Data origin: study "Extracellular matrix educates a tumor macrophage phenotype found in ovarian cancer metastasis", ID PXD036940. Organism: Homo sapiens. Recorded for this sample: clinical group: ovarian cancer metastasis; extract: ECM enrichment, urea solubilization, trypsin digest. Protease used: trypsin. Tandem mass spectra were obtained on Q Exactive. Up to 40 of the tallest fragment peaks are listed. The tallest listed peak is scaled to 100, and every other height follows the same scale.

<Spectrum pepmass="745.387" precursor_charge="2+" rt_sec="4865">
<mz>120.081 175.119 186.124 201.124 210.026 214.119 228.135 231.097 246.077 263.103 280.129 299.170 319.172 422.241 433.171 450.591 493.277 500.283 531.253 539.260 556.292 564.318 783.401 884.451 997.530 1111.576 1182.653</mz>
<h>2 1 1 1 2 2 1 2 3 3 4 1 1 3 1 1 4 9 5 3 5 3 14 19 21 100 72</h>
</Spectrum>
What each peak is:
280.129,y2 +NF
231.097,b2 +TE
500.283,b4 +LR
783.401,b7 +PGE
884.451,b8 +T
997.530,b9 +L
1111.576,b10 +N
556.292,b10 2+
263.103,y2-NH3
319.172,b6-NH3 2+
186.124,internal NV-CO
214.119,internal NV
228.135,internal LN
120.081,immonium F
Best match: TELRPGETLNVNF
Est. probability: 99%
PTMs: none | Formula: C65H104N18O22 | Explained intensity: 65% | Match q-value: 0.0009 | Species: Homo sapiens | Measured neutral mass: 1488.759 Da | Cleavage: one end was not made by the enzyme | Order taken from the database: T1-E2, L3-R4, P5-E7, N12-F13